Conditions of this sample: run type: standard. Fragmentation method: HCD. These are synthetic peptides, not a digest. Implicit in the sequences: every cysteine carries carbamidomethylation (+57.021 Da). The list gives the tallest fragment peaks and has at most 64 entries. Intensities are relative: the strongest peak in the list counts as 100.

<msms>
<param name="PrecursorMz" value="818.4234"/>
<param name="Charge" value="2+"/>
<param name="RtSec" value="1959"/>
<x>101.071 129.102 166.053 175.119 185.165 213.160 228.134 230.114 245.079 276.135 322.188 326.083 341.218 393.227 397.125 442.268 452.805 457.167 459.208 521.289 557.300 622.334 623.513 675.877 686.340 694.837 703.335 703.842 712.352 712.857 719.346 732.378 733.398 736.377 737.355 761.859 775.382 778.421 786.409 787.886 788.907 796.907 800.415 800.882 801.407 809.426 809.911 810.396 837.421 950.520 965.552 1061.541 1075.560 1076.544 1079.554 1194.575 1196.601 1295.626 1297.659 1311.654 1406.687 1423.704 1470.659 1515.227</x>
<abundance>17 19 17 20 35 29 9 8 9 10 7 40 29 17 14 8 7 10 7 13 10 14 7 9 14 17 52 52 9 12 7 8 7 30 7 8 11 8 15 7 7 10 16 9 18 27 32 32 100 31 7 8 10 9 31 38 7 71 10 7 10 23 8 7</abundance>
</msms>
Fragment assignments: y1 +R at 175.119; y2 +F at 322.188; y3 +A at 393.227; y4 +Q at 521.289; y5 +T at 622.334; y6 +N at 736.377; y7 +T at 837.421; y8 +I at 950.520; y9 +E at 1079.554; y10 +D at 1194.575; y11 +T at 1295.626; y12 +Q at 1423.704; y12^2 at 712.352; b2 +IV at 213.160; b3 +Q at 341.218; b4 +T at 442.268; b5 +D at 557.300; b6 +E at 686.340; y6-NH3 at 719.346; y9-H2O at 1061.541; y12-NH3 at 1406.687; y12-H2O^2 at 703.335; y12-NH3^2 at 703.842; b12-NH3 at 1297.659; a2 at 185.165; parent-H2O^2 at 809.426; parent-NH3^2 at 809.911; internal-VQ at 228.134; internal-QT at 230.114; internal-DE at 245.079; internal-TDEI at 459.208; Q immonium at 101.071; y12^2 M+1 at 712.857
Candidate sequences: {"IVQTDEITNTQAFR": 0.99}
Chemical formula: C70H114N20O25
Calculated monoisotopic mass: 1634.8264 Da
Share of listed intensity explained: 68%